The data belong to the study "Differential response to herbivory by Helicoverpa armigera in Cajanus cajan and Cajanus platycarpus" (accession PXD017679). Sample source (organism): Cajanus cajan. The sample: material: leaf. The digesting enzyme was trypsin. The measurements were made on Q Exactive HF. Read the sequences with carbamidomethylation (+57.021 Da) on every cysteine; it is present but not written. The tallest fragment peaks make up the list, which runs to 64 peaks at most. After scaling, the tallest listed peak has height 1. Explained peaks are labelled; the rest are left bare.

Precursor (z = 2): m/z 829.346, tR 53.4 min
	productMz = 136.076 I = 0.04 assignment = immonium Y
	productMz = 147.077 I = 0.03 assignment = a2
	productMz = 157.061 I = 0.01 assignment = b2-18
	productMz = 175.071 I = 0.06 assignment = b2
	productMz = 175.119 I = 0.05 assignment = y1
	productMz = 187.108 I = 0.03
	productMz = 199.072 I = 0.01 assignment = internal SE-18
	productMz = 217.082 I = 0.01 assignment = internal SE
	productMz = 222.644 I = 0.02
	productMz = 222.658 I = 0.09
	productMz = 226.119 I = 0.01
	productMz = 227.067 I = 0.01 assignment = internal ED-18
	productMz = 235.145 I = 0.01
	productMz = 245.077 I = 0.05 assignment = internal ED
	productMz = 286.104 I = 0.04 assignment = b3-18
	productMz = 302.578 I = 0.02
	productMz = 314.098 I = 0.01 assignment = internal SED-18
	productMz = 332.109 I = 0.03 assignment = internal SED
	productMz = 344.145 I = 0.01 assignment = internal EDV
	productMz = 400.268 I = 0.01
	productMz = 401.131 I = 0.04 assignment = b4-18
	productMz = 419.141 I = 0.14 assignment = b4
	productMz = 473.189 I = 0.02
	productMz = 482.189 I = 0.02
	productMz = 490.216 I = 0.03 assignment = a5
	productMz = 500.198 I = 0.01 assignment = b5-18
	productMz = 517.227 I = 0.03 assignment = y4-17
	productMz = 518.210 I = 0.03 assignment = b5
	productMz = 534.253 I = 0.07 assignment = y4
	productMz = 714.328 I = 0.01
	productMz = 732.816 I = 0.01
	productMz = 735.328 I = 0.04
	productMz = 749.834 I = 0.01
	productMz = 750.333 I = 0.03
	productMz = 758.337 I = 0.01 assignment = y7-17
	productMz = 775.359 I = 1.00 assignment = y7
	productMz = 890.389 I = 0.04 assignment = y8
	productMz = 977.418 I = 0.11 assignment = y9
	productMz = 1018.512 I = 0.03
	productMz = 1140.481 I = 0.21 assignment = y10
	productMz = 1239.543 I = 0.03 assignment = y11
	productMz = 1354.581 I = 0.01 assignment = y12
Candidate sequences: {"SSEDVYSDPGSPMMR": "confident"}
Mods: none
Matched intensity: 85%
Bonds covered: 9 of 14
Protein: Probable glutamyl endopeptidase, chloroplastic (KK1_030772, A0A151RYR0)
Observed mass: 1656.677 Da